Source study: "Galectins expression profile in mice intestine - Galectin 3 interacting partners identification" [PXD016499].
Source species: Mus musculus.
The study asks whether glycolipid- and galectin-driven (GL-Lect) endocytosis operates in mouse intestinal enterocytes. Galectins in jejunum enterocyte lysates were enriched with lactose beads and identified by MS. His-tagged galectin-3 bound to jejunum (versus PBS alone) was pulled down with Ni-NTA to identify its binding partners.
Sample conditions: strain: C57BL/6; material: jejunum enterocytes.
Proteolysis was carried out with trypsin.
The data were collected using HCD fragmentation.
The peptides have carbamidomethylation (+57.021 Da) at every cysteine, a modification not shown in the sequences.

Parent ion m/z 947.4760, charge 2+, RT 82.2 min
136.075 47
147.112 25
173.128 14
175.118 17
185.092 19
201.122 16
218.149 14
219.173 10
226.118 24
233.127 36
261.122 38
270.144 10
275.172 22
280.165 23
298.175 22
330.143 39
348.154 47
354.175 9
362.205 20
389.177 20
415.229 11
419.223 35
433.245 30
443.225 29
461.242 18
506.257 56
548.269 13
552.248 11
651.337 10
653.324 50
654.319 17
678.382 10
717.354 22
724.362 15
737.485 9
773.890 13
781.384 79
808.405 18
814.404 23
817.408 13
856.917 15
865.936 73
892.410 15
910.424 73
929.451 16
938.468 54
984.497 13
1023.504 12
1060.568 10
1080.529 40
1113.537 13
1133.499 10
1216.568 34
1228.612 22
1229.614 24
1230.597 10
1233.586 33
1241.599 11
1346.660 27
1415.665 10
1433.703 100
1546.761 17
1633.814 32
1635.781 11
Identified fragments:
* 147.112 = y1 +K
* 218.149 = y2 +A
* 275.172 = y3 +G
* 362.205 = y4 +S
* 419.223 = y5 +G
* 506.257 = y6 +S
* 653.324 = y7 +F
* 724.362 = y8 +A
* 781.384 = y9 +G
* 910.424 = y10 +E
* 1023.504 = y11 +I
* 1080.529 = y12 +G
* 1233.586 = y13 +H(+15.99)
* 1346.660 = y14 +L
* 1433.703 = y15 +S
* 717.354 = y15²⁺
* 1546.761 = y16 +L
* 773.890 = y16²⁺
* 1633.814 = y17 +S
* 817.408 = y17²⁺
* 865.936 = y18²⁺ +P
* 261.122 = b2 +YP
* 348.154 = b3 +S
* 461.242 = b4 +L
* 548.269 = b5 +S
* 814.404 = b7 +LH(+15.99)
* 984.497 = b9 +GI
* 1113.537 = b10 +E
* 1241.599 = b12 +GA
* 201.122 = y2-NH3
* 892.410 = y10-H2O
* 1216.568 = y13-NH3
* 1415.665 = y15-H2O
* 808.405 = y17-H2O²⁺
* 856.917 = y18-H2O²⁺
* 330.143 = b3-H2O
* 443.225 = b4-H2O
* 233.127 = a2
* 433.245 = a4
* 938.468 = precursor-H2O²⁺
* 185.092 = int(PS)
* 280.165 = int(PSL-H2O)
* 298.175 = int(PSL)
* 354.175 = int(SLH(+15.99))
* 136.075 = immonium Y
Proposed peptide: YPSLSLH(+15.99)GIEGAFSGSGAK
Est. probability: 90%
PTMs: oxidation on H7 | Mass error: +5.6 ppm | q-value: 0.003 | Protein match: Cytosolic non-specific dipeptidase (Cndp2, Q9D1A2) | Precursor neutral mass: 1892.937 Da